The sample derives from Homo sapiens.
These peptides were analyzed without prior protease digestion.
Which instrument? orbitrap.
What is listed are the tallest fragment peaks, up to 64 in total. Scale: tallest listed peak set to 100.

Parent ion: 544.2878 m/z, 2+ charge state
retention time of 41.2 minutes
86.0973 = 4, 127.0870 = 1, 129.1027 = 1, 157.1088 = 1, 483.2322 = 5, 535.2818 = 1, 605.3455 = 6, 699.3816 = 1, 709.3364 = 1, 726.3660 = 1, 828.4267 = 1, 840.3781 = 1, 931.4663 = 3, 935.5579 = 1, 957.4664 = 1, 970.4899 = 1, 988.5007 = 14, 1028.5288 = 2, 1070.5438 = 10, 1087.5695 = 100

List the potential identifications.
RPNDSRMLV
Match probability: 99%

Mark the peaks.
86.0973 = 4 L/I immonium, 127.0870 = 1 ?, 129.1027 = 1 ?, 157.1088 = 1 ?, 483.2322 = 5 b4+, 535.2818 = 1 parent-H2O++, 605.3455 = 6 y5+, 699.3816 = 1 ?, 709.3364 = 1 b6-NH3+, 726.3660 = 1 b6+, 828.4267 = 1 ?, 840.3781 = 1 b7-NH3+, 931.4663 = 3 y8+, 935.5579 = 1 ?, 957.4664 = 1 ?, 970.4899 = 1 b8+, 988.5007 = 14 ?, 1028.5288 = 2 ?, 1070.5438 = 10 ?, 1087.5695 = 100 parent+

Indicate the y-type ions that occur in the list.
y5 and y8.

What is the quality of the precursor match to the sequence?
The computed m/z is 544.2875; the error is therefore +0.6 ppm.

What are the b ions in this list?
b4, b6 and b8.